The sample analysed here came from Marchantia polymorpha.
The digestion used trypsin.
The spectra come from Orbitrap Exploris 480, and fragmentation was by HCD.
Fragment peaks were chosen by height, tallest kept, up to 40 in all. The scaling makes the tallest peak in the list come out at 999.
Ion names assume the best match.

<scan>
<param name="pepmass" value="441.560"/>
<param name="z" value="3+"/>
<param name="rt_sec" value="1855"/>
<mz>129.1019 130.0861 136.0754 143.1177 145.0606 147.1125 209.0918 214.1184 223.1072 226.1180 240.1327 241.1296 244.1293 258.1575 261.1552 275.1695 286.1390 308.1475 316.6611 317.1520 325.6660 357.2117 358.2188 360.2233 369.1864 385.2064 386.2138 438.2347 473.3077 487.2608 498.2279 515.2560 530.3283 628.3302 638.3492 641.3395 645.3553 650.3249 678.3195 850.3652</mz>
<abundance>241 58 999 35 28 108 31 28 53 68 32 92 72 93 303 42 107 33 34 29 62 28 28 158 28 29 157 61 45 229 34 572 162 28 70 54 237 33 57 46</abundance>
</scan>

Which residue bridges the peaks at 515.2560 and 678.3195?
Gap 163.0635: tyrosine (Y), residue mass 163.0633.

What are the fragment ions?
mz,ion
147.1125,y1+
261.1552,y2+
360.2233,y3+
473.3077,y4+
530.3283,y5+
645.3553,y6+
258.1575,b2+
386.2138,b3+
515.2560,b4+
678.3195,b5+
850.3652,b7+
129.1019,y1-H2O+
130.0861,y1-NH3+
244.1293,y2-NH3+
628.3302,y6-NH3+
241.1296,b2-NH3+
369.1864,b3-NH3+
498.2279,b4-NH3+
358.2188,a3+
487.2608,a4+
650.3249,a5+
214.1184,internal-VN
286.1390,internal-N[+0.9840]GL
385.2064,internal-N[+0.9840]GLV
136.0754,Y immonium

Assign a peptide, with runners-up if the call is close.
TRQEYN[+0.9840]GLVNK (0.99)

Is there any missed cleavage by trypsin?
Cleavage did not occur after R2; the total is 1.

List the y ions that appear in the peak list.
y1, y2, y3, y4, y5 and y6.

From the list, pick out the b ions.
b2, b3, b4, b5 and b7.

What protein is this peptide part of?
Protein translocase subunit SecA (Mp_5g09750, A0AAF6BGP6), residues 120 to 130.